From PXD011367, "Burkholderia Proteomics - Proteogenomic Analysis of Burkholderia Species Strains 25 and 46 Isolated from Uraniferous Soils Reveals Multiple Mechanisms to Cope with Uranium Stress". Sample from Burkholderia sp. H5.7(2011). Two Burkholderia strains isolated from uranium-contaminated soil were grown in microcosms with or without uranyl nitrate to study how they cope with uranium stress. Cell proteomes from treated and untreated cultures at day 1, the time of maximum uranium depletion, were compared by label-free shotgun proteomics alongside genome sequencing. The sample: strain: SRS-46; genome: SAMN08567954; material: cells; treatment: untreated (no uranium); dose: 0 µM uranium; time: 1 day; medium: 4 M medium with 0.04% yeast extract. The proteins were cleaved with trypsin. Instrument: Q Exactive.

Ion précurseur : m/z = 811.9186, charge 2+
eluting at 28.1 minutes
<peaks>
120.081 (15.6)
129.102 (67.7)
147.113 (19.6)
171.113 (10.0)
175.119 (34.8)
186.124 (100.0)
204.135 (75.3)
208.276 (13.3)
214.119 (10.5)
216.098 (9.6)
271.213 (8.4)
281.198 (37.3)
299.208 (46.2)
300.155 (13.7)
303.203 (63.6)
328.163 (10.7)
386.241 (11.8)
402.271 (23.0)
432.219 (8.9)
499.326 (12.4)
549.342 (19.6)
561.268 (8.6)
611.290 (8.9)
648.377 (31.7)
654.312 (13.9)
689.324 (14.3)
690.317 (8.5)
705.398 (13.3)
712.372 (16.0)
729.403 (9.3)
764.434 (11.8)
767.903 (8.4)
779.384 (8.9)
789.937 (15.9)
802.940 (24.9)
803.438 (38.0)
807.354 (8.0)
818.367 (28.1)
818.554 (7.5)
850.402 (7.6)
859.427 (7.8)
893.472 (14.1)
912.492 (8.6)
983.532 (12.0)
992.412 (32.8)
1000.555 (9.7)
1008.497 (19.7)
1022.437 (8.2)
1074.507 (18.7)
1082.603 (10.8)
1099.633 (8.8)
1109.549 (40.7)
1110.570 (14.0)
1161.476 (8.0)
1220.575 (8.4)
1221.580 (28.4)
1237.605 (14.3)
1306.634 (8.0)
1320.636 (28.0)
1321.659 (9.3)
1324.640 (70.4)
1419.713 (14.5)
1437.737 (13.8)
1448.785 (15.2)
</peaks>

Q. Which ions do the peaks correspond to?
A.
* 147.113 = y1 +K
* 204.135 = y2 +G
* 303.203 = y3 +V
* 402.271 = y4 +V
* 549.342 = y5 +F
* 764.434 = y7 +SQ
* 893.472 = y8 +E
* 1008.497 = y9 +D
* 1109.549 = y10 +T
* 1237.605 = y11 +Q
* 1324.640 = y12 +S
* 1437.737 = y13 +I
* 186.124 = b2 +GK
* 299.208 = b3 +I
* 386.241 = b4 +S
* 859.427 = b8
* 1074.507 = b10 +SQ
* 1221.580 = b11 +F
* 611.290 = b11++
* 1320.636 = b12 +V
* 1419.713 = b13 +V
* 129.102 = y1-H2O
* 1220.575 = y11-NH3
* 1306.634 = y12-H2O
* 654.312 = y12-NH3++
* 281.198 = b3-H2O
* 712.372 = b7-H2O
* 271.213 = a3
* 216.098 = SQ internal
* 120.081 = immonium F

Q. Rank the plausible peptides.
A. GKISQTDESQFVVGK
Probability correct: 99%

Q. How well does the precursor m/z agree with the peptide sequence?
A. The calculated m/z equals 811.9229; accordingly, the error equals -5.2 ppm.

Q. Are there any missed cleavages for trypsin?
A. 1, namely after K2.

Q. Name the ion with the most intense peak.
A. m/z 186.124 is identified as b2, representing the first 2 residues (GK), charge 1+.